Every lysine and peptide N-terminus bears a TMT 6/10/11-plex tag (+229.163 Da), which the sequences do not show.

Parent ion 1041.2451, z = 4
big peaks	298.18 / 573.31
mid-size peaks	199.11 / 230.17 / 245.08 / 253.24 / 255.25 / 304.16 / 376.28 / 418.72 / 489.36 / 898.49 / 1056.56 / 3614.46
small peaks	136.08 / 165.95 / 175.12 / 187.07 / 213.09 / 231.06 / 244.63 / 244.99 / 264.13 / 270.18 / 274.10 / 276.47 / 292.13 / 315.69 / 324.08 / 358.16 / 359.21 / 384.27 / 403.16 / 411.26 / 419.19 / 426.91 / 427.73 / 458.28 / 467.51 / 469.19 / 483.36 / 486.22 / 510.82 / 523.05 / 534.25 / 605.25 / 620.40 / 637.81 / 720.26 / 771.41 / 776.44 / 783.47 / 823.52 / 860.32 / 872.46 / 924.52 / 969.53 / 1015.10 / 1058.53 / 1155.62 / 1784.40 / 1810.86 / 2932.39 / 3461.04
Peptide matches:
1) EVDPTTGEADDDGVEDEYQLEDLEIVSADYMLK (highly likely, 90%)
Molecular formula: C173[13C]8H279N37[15N]2O70S; Error: +2.7 ppm; Bond coverage: 14 of 32; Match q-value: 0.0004; Protein match: Coatomer subunit gamma (KIW84_050184, A0A9D4WKY3)
Assignments:
376.28,y1
489.36,y2
620.40,y3
783.47,y4
898.49,y5
969.53,y6
1056.56,y7
1155.62,y8
359.21,b1
458.28,b2
573.31,b3
771.41,b5
872.46,b6
1058.53,b8
274.10,internal-SAD
358.16,internal-LED
486.22,internal-QLED
534.25,internal-EYQL
136.08,imm. Y
230.17,tag ion

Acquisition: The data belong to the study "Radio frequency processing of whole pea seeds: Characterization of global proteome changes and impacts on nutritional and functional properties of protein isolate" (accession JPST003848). Biological source: Lathyrus oleraceus subsp. oleraceus. Recorded for this sample: material: seed protein isolate. Protein cleavage by trypsin. Mass spectrometer: Q Exactive.